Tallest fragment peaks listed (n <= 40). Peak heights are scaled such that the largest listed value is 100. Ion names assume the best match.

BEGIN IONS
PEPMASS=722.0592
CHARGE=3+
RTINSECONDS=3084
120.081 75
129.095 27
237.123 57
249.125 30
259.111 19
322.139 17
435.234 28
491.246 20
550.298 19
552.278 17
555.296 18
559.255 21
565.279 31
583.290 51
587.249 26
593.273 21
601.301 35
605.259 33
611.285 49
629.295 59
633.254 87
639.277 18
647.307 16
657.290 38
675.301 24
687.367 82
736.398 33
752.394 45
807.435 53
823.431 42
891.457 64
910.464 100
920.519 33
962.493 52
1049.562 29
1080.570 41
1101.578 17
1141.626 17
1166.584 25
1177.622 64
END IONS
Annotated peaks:
y4: 552.278
y6 +SL: 752.394
y7 +A: 823.431
y8 +S: 910.464
y10 +GI: 1080.570
b11: 1141.626
F immonium: 120.081
Top candidate: FPTVSKPVDIGISASLDYVR
ID confidence: 90%
Chemical formula: C99H158N24O30; Precursor error: -0.8 ppm; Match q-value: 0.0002; Observed mass: 2163.156 Da; Order taken from the database: F1-I10, S15-L16, D17-R20
Another precursor seems to contribute: TYGAELASVDFLR [z=2] - b3 322.139, y4 550.298, y6 736.398, y7 807.435, y8 920.519, y9 1049.562, y11 1177.622

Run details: The digesting enzyme was trypsin.